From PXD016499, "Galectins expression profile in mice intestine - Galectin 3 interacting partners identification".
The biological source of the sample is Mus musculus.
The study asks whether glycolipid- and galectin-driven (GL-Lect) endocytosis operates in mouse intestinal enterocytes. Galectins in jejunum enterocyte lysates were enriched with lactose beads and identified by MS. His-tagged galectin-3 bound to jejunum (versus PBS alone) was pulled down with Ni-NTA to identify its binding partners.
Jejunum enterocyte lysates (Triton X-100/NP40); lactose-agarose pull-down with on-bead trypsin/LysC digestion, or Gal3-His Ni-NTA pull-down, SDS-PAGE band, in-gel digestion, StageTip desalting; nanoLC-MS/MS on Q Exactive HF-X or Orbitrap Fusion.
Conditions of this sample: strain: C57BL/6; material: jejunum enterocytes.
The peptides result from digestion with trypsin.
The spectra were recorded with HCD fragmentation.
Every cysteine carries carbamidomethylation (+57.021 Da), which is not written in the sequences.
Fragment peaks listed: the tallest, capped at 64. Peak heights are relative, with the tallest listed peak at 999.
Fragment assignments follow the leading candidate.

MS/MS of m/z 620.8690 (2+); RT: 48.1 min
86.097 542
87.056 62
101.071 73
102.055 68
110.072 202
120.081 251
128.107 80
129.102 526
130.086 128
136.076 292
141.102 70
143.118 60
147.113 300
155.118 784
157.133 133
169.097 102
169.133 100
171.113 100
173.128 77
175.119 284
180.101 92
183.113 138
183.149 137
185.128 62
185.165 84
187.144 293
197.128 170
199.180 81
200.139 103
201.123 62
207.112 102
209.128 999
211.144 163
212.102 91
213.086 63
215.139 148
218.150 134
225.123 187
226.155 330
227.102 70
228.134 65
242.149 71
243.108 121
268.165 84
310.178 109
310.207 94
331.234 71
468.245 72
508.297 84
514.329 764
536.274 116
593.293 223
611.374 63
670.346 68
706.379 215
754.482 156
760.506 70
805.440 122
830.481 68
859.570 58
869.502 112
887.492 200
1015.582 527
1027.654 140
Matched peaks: {"147.113": "y1", "310.178": "y2", "536.274": "y4", "593.293": "y5", "706.379": "y6", "805.440": "y7", "1015.582": "y9", "508.297": "y9++", "226.155": "b2", "129.102": "y1-H2O", "130.086": "y1-NH3", "209.128": "b2-NH3", "268.165": "LGP internal", "86.097": "Imm-L/I", "102.055": "Imm-E", "136.076": "Imm-Y"}
Interpretation: [Delta:H(2)C(2)]-AKPLVLGPEYK 0.75
Measured neutral mass: 1239.723 Da